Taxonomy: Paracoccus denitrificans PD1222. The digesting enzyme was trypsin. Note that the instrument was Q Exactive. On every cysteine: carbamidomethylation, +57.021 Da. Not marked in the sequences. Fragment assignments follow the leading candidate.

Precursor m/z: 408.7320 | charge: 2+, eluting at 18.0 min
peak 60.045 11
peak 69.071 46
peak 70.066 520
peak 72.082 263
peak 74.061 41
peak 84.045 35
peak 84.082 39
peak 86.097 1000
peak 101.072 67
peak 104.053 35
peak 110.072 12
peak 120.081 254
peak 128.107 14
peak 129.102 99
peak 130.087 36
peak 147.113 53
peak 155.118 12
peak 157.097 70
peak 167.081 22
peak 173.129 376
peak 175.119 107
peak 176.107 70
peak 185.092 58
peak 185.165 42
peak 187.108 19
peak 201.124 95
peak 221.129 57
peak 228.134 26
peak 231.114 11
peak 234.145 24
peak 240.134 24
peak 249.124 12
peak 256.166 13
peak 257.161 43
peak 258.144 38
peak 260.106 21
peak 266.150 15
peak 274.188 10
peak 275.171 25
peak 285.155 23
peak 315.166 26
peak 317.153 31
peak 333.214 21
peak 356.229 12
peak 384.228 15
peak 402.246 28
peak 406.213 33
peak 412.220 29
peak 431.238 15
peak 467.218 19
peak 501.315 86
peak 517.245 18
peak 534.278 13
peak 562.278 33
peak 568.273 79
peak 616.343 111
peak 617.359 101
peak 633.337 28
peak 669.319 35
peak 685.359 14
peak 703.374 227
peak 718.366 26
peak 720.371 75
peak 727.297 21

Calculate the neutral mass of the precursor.
In daltons, 815.449, from (m/z − 1.00728) × 2.

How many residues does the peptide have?
7 amino acid residues.

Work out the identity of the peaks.
m/z 175.12: y1
m/z 274.19: y2
m/z 402.25: y3
m/z 501.32: y4
m/z 616.34: y5
m/z 703.37: y6
m/z 201.12: b2
m/z 257.16: y2-17
m/z 685.36: y6-18
m/z 173.13: a2
m/z 228.13: internal VQ
m/z 60.05: imm(S)
m/z 72.08: imm(V)
m/z 84.05: imm(Q-17)
m/z 86.10: imm(L/I)
m/z 101.07: imm(Q)

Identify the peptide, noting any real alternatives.
ISDVQVR
Probability correct: 0.99